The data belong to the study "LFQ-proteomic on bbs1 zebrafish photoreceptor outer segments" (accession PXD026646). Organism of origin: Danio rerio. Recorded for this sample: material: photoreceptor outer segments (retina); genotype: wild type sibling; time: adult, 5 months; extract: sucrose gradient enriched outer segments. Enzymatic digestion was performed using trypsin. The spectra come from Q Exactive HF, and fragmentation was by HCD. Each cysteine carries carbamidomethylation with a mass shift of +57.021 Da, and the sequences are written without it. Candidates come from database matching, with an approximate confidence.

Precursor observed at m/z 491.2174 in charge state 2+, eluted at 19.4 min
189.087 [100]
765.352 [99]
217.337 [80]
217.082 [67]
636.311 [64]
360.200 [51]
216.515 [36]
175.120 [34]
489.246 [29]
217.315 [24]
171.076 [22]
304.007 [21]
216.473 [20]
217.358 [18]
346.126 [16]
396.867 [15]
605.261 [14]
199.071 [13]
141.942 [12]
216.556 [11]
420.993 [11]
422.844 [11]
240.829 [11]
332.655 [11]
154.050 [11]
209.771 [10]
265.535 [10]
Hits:
1. SEEFEGQR - 99%
Mods: none
Backbone bonds with an ion: 5 of 7
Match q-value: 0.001
Protein: Uncharacterized LOC110437892 (LOC110437892, A0A286Y8Z4)
Organism: Danio rerio
Neutral mass: 980.420 Da
Peaks accounted for: 189.087 = a2, 765.352 = y6, 217.082 = b2, 636.311 = y5, 360.200 = y3, 175.120 = y1, 489.246 = y4, 346.126 = b3, 199.071 = b2-H2O